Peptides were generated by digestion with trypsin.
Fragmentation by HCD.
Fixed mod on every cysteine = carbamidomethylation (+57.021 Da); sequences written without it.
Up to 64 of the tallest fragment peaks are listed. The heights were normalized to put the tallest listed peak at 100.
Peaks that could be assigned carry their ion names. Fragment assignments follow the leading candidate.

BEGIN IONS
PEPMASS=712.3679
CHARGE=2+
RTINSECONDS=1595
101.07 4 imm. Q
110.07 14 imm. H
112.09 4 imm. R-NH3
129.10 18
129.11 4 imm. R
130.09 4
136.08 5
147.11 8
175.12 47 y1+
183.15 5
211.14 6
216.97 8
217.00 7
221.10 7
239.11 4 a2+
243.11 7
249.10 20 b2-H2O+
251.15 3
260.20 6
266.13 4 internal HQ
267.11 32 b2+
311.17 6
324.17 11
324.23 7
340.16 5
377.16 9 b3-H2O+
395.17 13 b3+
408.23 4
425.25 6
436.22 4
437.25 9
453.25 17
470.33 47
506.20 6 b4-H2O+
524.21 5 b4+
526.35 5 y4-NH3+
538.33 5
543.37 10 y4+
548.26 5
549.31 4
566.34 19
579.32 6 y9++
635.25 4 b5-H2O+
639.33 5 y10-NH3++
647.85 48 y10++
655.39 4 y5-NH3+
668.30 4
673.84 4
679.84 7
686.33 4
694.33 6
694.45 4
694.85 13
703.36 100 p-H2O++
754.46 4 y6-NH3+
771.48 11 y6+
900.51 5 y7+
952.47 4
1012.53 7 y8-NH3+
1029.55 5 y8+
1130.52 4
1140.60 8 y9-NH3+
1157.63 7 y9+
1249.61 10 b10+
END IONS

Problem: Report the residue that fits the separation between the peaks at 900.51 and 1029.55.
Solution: Gap: 129.04 | Match: glutamate (E) | Residue mass: 129.04

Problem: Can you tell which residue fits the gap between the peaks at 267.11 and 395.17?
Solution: The match is glutamine (Q): gap 128.06, residue mass 128.06.

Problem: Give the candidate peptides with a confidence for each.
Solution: EHQEEVEVLRR - firm, 99%